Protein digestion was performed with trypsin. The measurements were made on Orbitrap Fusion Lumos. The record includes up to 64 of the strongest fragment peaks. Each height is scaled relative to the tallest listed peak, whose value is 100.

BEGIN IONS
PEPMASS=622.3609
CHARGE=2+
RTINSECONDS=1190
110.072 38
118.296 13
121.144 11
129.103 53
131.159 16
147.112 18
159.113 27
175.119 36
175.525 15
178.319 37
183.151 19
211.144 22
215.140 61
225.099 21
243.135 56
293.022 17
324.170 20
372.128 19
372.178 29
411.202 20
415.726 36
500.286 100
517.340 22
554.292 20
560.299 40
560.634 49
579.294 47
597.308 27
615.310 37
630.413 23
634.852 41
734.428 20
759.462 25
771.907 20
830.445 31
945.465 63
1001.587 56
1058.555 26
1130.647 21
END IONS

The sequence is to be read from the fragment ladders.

Neutral mass 1242.707 Da (precursor m/z 622.3609, 2+).

Reading the y ions from the C-terminus, with water plus a proton (19.018) as the start:
y1 147.112: +128.094 = K
y 517.340: +370.228 = a gap that this step does not resolve
y 630.413: +113.073 = L/I
y 759.462: +129.049 = E
y 1001.587: +242.125 = possibly E + L/I, or K + N
y 1130.647: +129.060 = E
Interval from the last y ion to the full peptide (MH+): 113.07 = L/I

Series: b; read from: N-terminus; start: a proton (1.007):
b2 243.135: +242.128 = possibly E + L/I, or K + N
b3 372.178: +129.043 = E

Across the two ladders, b 372.178 to the complement of y 759.462: 113.08 = L/I

Together the steps give LEELEL<gap 370.228>K, with each open stretch written as its mass. Leu and Ile weigh the same, so both are written L.

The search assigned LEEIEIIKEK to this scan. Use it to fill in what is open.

The gap of 370.228 is IKE, calculated 370.222.
Peptide mass: 1242.707 Da (calculated).

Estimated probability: 99%
Ions assigned: y_1-H2O+ = 129.103; y_1+ = 147.112; a_2+ = 215.140; b_2+ = 243.135; b_3+ = 372.178; y_4+ = 517.340; y_5+ = 630.413; y_6+ = 759.462; y_8+ = 1001.587; y_9+ = 1130.647
Probable co-eluting peptide: SVHSSVPLLNSKDPIDR, 3+, precursor 622.00. Ions: y_1+ = 175.119; b_3+ = 324.170; b_4+ = 411.202; y_4+ = 500.286; y_5+ = 615.310